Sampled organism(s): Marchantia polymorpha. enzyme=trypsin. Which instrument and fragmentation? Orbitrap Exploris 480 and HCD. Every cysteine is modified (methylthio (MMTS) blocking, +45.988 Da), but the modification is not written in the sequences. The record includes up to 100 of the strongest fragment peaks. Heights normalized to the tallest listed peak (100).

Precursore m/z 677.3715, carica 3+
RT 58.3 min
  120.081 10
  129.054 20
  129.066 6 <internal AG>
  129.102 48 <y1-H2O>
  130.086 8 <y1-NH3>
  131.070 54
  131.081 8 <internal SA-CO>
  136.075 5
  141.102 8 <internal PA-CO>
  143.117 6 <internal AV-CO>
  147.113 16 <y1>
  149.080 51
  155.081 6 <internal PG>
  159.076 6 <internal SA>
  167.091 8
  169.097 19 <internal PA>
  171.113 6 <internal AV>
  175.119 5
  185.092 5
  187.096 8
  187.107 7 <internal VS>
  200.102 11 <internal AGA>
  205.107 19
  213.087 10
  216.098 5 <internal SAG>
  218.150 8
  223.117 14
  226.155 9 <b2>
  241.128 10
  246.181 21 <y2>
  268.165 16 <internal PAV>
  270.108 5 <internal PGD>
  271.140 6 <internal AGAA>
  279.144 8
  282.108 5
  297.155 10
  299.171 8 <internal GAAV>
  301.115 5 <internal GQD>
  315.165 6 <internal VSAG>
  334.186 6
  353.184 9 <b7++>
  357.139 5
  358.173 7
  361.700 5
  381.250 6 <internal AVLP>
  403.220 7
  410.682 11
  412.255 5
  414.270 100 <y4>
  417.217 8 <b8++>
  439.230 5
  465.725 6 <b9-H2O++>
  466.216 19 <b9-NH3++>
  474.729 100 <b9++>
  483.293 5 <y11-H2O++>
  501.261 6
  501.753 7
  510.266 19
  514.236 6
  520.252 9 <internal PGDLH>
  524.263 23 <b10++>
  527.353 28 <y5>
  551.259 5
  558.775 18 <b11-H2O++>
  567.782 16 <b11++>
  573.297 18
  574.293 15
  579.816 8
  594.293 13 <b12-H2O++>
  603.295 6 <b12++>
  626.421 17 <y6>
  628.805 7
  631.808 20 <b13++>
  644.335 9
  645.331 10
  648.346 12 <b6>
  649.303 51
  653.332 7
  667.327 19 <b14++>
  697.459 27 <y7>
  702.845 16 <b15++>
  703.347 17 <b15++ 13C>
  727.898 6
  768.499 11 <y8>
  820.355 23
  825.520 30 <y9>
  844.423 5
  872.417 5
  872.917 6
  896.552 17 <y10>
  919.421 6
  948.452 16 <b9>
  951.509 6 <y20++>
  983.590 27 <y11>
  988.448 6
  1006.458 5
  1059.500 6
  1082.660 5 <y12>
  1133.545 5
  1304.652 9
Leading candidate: KPGDLHGQDVSAGAAVLPAVK (0.99)
Theoretical neutral mass: 2029.0956 Da; Error: -1.5 ppm; Intensity explained: 60%; Backbone bonds with an ion: 16 of 20; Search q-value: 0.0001; Source protein: Uncharacterized protein (MARPO_0077s0049, A0A2R6WLK2); Position in protein: 1086-1106; Protein's organism: Marchantia polymorpha; Measured neutral mass: 2029.093 Da; Order not fixed by the main ion series: G3-H6, P18-A19